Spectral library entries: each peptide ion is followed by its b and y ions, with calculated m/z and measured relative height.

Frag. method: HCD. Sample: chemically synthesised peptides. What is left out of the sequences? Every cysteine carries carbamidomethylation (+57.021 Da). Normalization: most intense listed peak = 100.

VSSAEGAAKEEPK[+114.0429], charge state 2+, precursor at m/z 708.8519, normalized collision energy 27
187.11 6 b2+
261.16 7 y1+
274.14 2 b3+
345.18 4 b4+
358.21 100 y2+
474.22 7 b5+
487.25 2 y3+
531.24 2 b6+
536.77 2 y9++
572.29 5 y10++
578.78 2 b12++
602.28 5 b7+
615.80 15 y11++
616.29 8 y4+
659.32 11 y12++
673.32 5 b8+
744.39 12 y5+
801.41 2 b9+
815.43 20 y6+
886.46 10 y7+
930.45 6 b10+
943.48 42 y8+
1059.50 63 b11+
1072.53 19 y9+
1143.56 7 y10+
1156.55 3 b12+
1230.60 7 y11+
1317.63 2 y12+

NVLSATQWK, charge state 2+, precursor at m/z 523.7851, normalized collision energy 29
147.11 3 y1+
214.12 48 b2+
327.20 12 b3+
333.19 12 y2+
414.23 1 b4+
417.23 1 y7++
461.25 4 y3+
562.30 8 y4+
633.34 13 y5+
720.37 55 y6+
833.45 100 y7+
932.52 1 y8+

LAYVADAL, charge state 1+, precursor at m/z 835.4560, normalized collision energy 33
185.13 16 b2+
203.14 6 y2+
318.17 5 y3+
348.19 100 b3+
389.20 6 y4+
447.26 29 b4+
488.27 8 y5+
518.30 14 b5+
633.32 21 b6+
651.33 4 y6+
704.36 10 b7+

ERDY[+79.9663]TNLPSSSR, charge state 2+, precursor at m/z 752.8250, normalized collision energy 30
175.12 13 y1+
262.15 7 y2+
286.15 10 b2+
349.18 7 y3+
401.18 9 b3+
436.22 6 y4+
533.27 100 y5+
644.21 3 b4+
646.35 13 y6+
688.30 52 y11++
760.39 9 y7+
859.30 7 b6+
861.44 8 y8+
972.38 28 b7+
1069.44 2 b8+
1104.47 10 y9+
1219.50 14 y10+
1330.53 2 b11+

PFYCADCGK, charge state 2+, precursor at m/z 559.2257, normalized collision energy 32
147.11 5 y1+
204.13 8 y2+
245.13 49 b2+
364.16 42 y3+
408.19 7 b3+
437.17 3 y7++
479.19 19 y4+
550.23 28 y5+
568.22 3 b4+
639.26 2 b5+
710.26 50 y6+
754.29 5 b6+
873.32 100 y7+
1020.39 55 y8+

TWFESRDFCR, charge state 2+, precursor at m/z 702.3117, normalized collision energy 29
175.12 43 y1+
288.13 75 b2+
335.15 3 y2+
420.69 64 y6++
435.20 5 b3+
482.22 100 y3+
558.75 15 y8++
597.24 15 y4+
651.79 15 y9++
807.38 4 b6+
922.41 83 b7+
1069.47 4 b8+
1116.49 3 y8+
1229.50 19 b9+

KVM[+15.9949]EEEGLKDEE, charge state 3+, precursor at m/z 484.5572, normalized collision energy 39
148.06 100 y1+
188.11 4 b3++
228.17 20 b2+
375.21 40 b3+
504.25 56 b4+
520.22 80 y4+
588.28 12 b10++
633.29 52 b5+
690.33 32 y6+
819.37 12 y7+
932.44 4 b8+

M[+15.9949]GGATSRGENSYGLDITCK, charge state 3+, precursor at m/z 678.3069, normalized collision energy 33
147.11 27 y1+
205.06 52 b2+
262.09 44 b3+
307.14 83 y2+
333.12 5 b4+
408.19 87 y3+
432.19 5 b9++
489.21 12 b10++
521.28 58 y4+
532.72 9 b11++
636.30 74 y5+
749.39 20 y6+
800.38 28 y14++
806.41 100 y7+
850.90 51 y15++
863.37 6 b9+
886.42 89 y16++
914.93 49 y17++
943.44 62 y18++
969.47 24 y8+
977.41 5 b10+
1056.50 11 y9+
1064.44 13 b11+

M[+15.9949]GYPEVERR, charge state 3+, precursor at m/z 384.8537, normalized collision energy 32
166.11 9 y2++
175.12 17 y1+
205.06 3 b2+
280.17 18 y4++
331.22 8 y2+
344.69 7 y5++
368.13 2 b3+
393.22 100 y6++
460.26 2 y3+
474.75 8 y7++
503.26 12 y8++
559.33 3 y4+
688.37 2 y5+
785.43 2 y6+

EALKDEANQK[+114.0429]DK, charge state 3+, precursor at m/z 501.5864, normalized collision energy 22
147.11 12 y1+
201.09 13 b2+
262.14 53 y2+
316.67 15 y4++
373.69 40 y5++
409.21 14 y6++
436.21 11 b8++
473.73 5 y7++
500.24 8 b9++
504.28 100 y3+
531.25 7 y8++
557.29 6 b5+
595.29 32 y9++
621.31 10 b10++
632.34 51 y4+
651.84 70 y10++
678.82 9 b11++
686.34 49 b6+
687.35 18 y11++
746.38 32 y5+
757.37 13 b7+
871.42 8 b8+
999.47 5 b9+

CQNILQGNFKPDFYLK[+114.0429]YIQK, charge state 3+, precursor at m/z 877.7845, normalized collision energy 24
147.11 12 y1+
275.17 10 y2+
289.10 47 b2+
403.14 31 b3+
516.22 48 b4+
551.32 14 y4+
714.88 19 y10++
757.37 13 b6+
778.93 24 y11++
937.99 47 y14++
1002.02 53 y15++
1058.56 100 y16++
1075.50 15 b9+
1115.11 23 y17++
1172.13 60 y18++
1428.75 38 y10+